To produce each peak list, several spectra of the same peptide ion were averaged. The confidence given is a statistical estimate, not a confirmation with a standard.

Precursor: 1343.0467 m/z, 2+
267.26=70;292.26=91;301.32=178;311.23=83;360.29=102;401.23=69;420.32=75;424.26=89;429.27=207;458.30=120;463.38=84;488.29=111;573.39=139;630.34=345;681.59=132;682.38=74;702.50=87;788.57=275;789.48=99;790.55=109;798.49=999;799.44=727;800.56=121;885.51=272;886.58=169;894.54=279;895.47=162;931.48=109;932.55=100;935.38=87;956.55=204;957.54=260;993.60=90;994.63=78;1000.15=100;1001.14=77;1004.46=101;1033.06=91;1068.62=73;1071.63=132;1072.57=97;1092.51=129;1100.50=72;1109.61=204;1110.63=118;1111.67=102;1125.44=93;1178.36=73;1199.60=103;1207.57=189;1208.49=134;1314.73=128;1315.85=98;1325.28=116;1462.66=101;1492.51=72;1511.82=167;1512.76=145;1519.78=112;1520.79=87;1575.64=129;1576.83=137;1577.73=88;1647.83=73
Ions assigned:
m/z 267.26: a2
m/z 301.32: y3
m/z 424.26: b3
m/z 429.27: y5
m/z 463.38: b4-H2O
m/z 573.39: y7
m/z 630.34: y8
m/z 788.57: y18²⁺
m/z 798.49: y10
m/z 885.51: y11
m/z 886.58: y11 M+1
m/z 956.55: y12
m/z 1071.63: y13
m/z 1072.57: y13 M+1
m/z 1092.51: b11-H2O
m/z 1199.60: y14
m/z 1207.57: b13-NH3
m/z 1208.49: b13-NH3 M+1
m/z 1314.73: y15
m/z 1315.85: y15 M+1
m/z 1575.64: y18
m/z 1576.83: y18 M+1
Interpretation: MYQ[+0.9840]GAAGPDM[+15.9949]AGGM[+15.9949]DQDASPAGGSGAGPK (prob. 0.65); M[+15.9949]YQGAAGPDMAGGM[+15.9949]DQ[+0.9840]DASPAGGSGAGPK (prob. 0.15); MYQGAAGPDM[+15.9949]AGGM[+15.9949]DQ[+0.9840]DASPAGGSGAGPK (prob. 0.10)
The fragments leave the site open.

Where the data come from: Sample organism: Zea mays. Fragmentation = HCD. Fragments were measured at unit resolution, so match them within 0.5 m/z.